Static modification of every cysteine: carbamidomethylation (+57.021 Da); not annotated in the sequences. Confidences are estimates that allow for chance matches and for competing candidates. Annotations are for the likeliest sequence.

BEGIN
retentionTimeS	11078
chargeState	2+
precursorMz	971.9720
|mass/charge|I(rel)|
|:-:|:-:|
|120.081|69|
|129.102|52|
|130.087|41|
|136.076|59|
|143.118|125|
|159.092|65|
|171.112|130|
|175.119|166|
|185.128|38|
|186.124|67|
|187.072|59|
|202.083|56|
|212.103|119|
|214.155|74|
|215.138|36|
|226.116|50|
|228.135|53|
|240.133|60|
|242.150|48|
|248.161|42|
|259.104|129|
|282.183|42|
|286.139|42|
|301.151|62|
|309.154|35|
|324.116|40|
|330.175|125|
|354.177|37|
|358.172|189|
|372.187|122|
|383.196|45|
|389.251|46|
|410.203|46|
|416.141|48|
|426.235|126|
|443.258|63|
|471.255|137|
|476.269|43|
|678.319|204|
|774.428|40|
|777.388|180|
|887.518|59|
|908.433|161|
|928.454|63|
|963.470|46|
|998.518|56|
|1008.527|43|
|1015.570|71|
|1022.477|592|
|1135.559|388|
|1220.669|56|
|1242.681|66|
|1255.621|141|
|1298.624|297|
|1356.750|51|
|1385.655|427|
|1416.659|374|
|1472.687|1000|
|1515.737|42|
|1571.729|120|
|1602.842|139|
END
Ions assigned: [(175.12, "y1"), (389.25, "y3"), (678.32, "y5"), (777.39, "y6"), (908.43, "y7"), (1022.48, "y8"), (1135.56, "y9"), (1298.62, "y10"), (1385.66, "y11"), (1472.69, "y12"), (171.11, "b2"), (372.19, "b4"), (471.26, "b5"), (240.13, "b3-H2O"), (354.18, "b4-H2O"), (143.12, "a2"), (443.26, "a5"), (202.08, "SN internal"), (215.14, "TL internal"), (228.14, "IN internal"), (259.10, "GSN internal"), (301.15, "SNV internal"), (358.17, "GSNV internal"), (136.08, "Imm-Y")]
First choice: IGSNVSSYINMVCETLR
Estimated confidence: confident
PTMs: only the fixed ones | Cleavages seen: 12 of 16 | Observed mass: 1941.929 Da | Order not fixed by the main ion series: I1-G2, S3-N4, C13-E14, T15-L16

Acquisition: Enzymatic digestion was performed using trypsin. MS/MS acquired on Q Exactive.